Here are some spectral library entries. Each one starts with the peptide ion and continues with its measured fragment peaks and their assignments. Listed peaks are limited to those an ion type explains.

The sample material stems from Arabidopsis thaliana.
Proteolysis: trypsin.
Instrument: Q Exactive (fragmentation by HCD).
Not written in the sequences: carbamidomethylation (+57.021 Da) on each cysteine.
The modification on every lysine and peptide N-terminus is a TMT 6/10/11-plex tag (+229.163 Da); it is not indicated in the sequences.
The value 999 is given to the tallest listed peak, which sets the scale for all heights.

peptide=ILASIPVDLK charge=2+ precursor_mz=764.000
800.507; 999 = y5
614.407; 551 = b4
489.360; 540 = y2
230.170; 416 = whole tag
727.491; 366 = b5
343.253; 343 = b1
456.338; 270 = b2
527.375; 250 = b3
709.481; 213 = b5-H2O
315.259; 206 = a1
376.275; 188 = y1
1184.744; 177 = y9
1071.661; 173 = y8
1000.625; 149 = y7
1038.640; 149 = b8
604.386; 136 = y3
596.397; 122 = b4-H2O
699.497; 117 = a5
913.594; 96 = y6
312.155; 44 = internal PVD
586.414; 41 = a4
755.498; 41 = p-H2O++ isotope
754.996; 37 = p-H2O++
428.343; 34 = a2
923.616; 33 = b7
703.457; 26 = y4
499.380; 24 = a3
1151.731; 21 = b9
425.238; 21 = internal IPVD
782.498; 18 = y5-H2O
272.160; 13 = internal LAS
824.547; 10 = b6
Posterior probability: 0.99

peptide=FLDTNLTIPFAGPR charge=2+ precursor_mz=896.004
1186.654; 999 = y11
605.349; 900 = b3
230.170; 708 = whole tag
377.237; 642 = b1
644.351; 509 = y6
1301.682; 418 = y12
1034.576; 409 = b7
1414.763; 400 = y13
887.496; 329 = p-NH3++
820.440; 328 = b5
1147.654; 311 = b8
1016.560; 310 = b7-H2O
349.241; 304 = a1
858.488; 274 = y8
933.515; 273 = b6
627.326; 269 = y6-NH3
1129.639; 257 = b8-H2O
490.324; 230 = b2
1085.608; 221 = y10
312.165; 195 = y3-NH3
255.145; 189 = y2-NH3
886.996; 183 = p-H2O++
971.570; 181 = y9
757.436; 140 = y7
706.393; 129 = b4
462.327; 101 = a2
383.202; 99 = y4-NH3
316.163; 96 = internal PFA
329.191; 92 = y3
400.227; 81 = y4
217.133; 81 = internal PF-CO
905.530; 79 = a6
373.184; 70 = internal PFAG
792.445; 55 = a5
1006.569; 54 = a7
1462.808; 52 = b11
245.127; 50 = internal PF
Posterior probability: 0.99

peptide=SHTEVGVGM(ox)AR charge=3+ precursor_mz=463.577
542.304; 999 = y6-CH4SO
454.261; 659 = b2
269.152; 571 = b3-H2O++
641.372; 546 = y7-CH4SO
278.157; 410 = b3++
227.634; 402 = b2++
606.301; 386 = y6
342.679; 374 = b4++
386.213; 336 = y4-CH4SO
230.170; 313 = whole tag
333.673; 312 = b4-H2O++
684.351; 250 = b4
450.212; 234 = y4
175.119; 199 = y1
317.202; 196 = b1
770.413; 194 = y8-CH4SO
426.266; 176 = a2
485.283; 174 = y5-CH4SO
705.371; 158 = y7
555.308; 127 = b3
537.300; 92 = b3-H2O
656.357; 81 = a4
411.717; 79 = b6-H2O++
110.071; 76 = immonium H
436.247; 74 = b2-H2O
549.281; 73 = y5
246.155; 59 = y2
158.092; 58 = y1-NH3
420.722; 57 = b6++
666.339; 53 = b4-H2O
Posterior probability: 0.99

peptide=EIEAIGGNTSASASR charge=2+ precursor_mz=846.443
359.212; 999 = b1
907.421; 954 = y10
672.377; 931 = b4
601.339; 887 = b3
1091.541; 642 = y12
837.935; 630 = p-NH3++
785.461; 620 = b5
837.438; 528 = p-H2O++
1220.586; 524 = y13
1333.670; 494 = y14
230.170; 476 = whole tag
1020.506; 452 = y11
472.296; 400 = b2
331.217; 333 = a1
175.119; 291 = y1
444.302; 189 = a2
842.481; 187 = b6
850.399; 169 = y9
573.345; 161 = a3
899.503; 158 = b7
1013.546; 151 = b8
245.124; 134 = y2-NH3
757.469; 100 = a5
644.386; 99 = a4
1517.757; 98 = b14
578.292; 93 = y6
491.257; 83 = y5
420.218; 81 = y4
679.339; 78 = y7
316.161; 75 = y3-NH3
158.092; 69 = y1-NH3
776.349; 68 = y8-NH3
1201.615; 66 = b10
1114.587; 65 = b9
262.151; 63 = y2
1272.662; 62 = b11
333.188; 62 = y3
890.397; 60 = y10-NH3
793.376; 59 = y8
403.192; 53 = y4-NH3
159.076; 40 = internal SA
Posterior probability: 0.99

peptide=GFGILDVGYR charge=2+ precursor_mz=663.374
494.272; 999 = y4
832.477; 771 = b6
604.366; 231 = b4
175.119; 220 = y1
230.170; 172 = whole tag
136.076; 137 = immonium Y
491.281; 136 = b3
988.567; 110 = b8
717.451; 100 = b5
287.191; 98 = b1
576.371; 98 = a4
378.177; 95 = y3-NH3
321.155; 77 = y2-NH3
158.092; 77 = y1-NH3
434.260; 68 = b2
892.488; 65 = y8
477.246; 63 = y4-NH3
406.265; 58 = a2
931.545; 57 = b7
193.097; 57 = internal GY-CO
395.203; 44 = y3
722.382; 42 = y6
609.299; 39 = y5
1039.558; 39 = y9
654.371; 31 = p-H2O++
221.092; 31 = internal GY
229.118; 28 = internal LD
259.196; 26 = a1
592.274; 21 = y5-NH3
689.451; 18 = a5
338.181; 17 = y2
835.463; 16 = y7
476.258; 14 = y4-H2O
903.551; 10 = a7
463.289; 10 = a3
Posterior probability: 0.99